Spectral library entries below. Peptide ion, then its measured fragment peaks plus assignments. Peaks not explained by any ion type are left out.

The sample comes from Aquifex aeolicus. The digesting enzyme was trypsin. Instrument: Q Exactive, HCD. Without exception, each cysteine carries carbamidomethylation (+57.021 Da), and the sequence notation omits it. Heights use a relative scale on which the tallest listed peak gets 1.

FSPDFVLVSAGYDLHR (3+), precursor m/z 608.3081
175.1189 <0.17> y1
207.1125 <0.54> a2
235.1073 <0.24> b2
312.1783 <0.09> y2
352.1762 <0.05> y5^2
360.1546 <0.42> int. PDF
362.1701 <0.11> int. DFV
380.6892 <0.11> y6^2
416.2083 <0.10> y7^2
425.2617 <0.19> y3
459.2226 <0.31> int. PDFV
475.2549 <0.04> int. DFVL
509.2600 <0.06> y9^2
530.2752 <0.05> y14^3
540.2885 <0.22> y4
565.7989 <0.06> y10^2
572.3071 <0.34> int. PDFVL
671.3746 <0.09> int. PDFVLV
675.3118 <0.04> b6-18
693.3195 <0.06> b6
703.3496 <0.15> y5
760.3713 <0.65> y6
788.4034 <0.05> b7-18
806.4062 <0.04> b7
831.4097 <0.34> y7
918.4409 <1.00> y8
1017.5097 <0.45> y9
1130.5928 <0.37> y10
1229.6691 <0.07> y11
Conf.: high, 99%

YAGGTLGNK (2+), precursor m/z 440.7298
207.1131 <1.00> a2
216.0973 <0.05> int. GGT
235.1078 <0.30> b2
261.1560 <0.16> y2
318.1778 <0.24> y3
431.2639 <0.08> y4
532.3087 <0.04> y5
589.3281 <0.07> y6
628.3391 <0.07> y7-18
646.3517 <0.94> y7
699.3716 <0.06> y8-18
717.3888 <0.53> y8
Conf.: high, 99%